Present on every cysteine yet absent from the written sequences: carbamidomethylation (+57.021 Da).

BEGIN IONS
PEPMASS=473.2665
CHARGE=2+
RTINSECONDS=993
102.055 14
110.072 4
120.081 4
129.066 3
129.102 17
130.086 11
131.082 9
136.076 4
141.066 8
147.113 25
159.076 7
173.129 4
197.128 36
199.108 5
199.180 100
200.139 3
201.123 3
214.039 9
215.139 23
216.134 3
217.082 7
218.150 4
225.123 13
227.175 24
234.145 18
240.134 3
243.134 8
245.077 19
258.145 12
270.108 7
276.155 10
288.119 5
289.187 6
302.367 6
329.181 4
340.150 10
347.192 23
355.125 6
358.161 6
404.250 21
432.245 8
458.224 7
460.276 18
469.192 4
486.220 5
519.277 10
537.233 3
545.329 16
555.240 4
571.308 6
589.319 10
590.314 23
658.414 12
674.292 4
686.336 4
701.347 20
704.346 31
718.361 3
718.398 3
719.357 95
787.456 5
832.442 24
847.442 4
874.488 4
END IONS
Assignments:
147.113,y1 +K
234.145,y2 +S
404.250,y4 +GL
519.277,y5 +D
590.314,y6 +A
719.357,y7 +E
832.442,y8 +I
227.175,b2 +II
129.102,y1-H2O
130.086,y1-NH3
216.134,y2-H2O
701.347,y7-H2O
199.180,a2
173.129,int. LS-CO
201.123,int. LS
215.139,int. IE-CO
225.123,int. IE-H2O
240.134,int. GLS-H2O
243.134,int. IE
258.145,int. GLS
102.055,immonium E
Candidates, best first:
- IIEADGLSK, 0.99
Mods: none; Formula: C41H72N10O15

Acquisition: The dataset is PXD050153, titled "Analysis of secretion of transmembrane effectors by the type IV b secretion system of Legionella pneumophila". Sample: Legionella pneumophila. Digest: trypsin. For these measurements the instrument was Q Exactive and fragmentation was done by HCD.